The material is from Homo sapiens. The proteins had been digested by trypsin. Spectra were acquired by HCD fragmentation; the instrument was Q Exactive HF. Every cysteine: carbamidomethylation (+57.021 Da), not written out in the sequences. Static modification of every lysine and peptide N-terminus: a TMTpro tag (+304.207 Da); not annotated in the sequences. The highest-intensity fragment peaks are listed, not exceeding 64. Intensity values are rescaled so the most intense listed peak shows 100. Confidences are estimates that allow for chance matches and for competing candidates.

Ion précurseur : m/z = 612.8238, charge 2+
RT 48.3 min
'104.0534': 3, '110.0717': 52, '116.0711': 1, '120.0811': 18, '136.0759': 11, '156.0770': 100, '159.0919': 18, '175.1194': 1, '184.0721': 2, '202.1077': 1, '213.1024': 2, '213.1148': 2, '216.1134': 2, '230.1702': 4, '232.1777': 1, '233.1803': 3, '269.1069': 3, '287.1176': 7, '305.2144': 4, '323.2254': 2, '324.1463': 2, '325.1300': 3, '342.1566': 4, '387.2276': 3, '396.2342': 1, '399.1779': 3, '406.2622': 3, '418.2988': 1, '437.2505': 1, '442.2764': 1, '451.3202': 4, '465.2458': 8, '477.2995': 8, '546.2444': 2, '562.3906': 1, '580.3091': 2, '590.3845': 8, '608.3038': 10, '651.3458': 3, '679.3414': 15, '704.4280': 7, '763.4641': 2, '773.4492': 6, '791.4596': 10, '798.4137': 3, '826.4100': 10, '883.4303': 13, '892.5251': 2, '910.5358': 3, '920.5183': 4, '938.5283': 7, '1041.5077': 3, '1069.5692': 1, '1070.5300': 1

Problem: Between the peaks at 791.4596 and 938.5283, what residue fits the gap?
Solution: The gap amounts to 147.0687; the matching residue is phenylalanine (F) at residue mass 147.0684.

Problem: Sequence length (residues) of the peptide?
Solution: Residues: 8.

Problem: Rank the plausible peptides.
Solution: TALNSFMH (0.99)

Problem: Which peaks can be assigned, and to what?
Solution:
mz,ion
104.0534,Imm-M
110.0717,Imm-H
120.0811,Imm-F
156.0770,y1
269.1069,y2-H2O
287.1176,y2
305.2144,intact tag
406.2622,b1
477.2995,b2
562.3906,a3
590.3845,b3
704.4280,b4
763.4641,a5
773.4492,b5-H2O
791.4596,b5
910.5358,a6
920.5183,b6-H2O
938.5283,b6
1069.5692,b7

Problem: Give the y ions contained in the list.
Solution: y1 and y2.

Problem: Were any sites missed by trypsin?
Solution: No missed cleavages.

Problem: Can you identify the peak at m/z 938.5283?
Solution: m/z 938.5283 is due to b6, that is, the first 6 residues (TALNSF), charge 1+.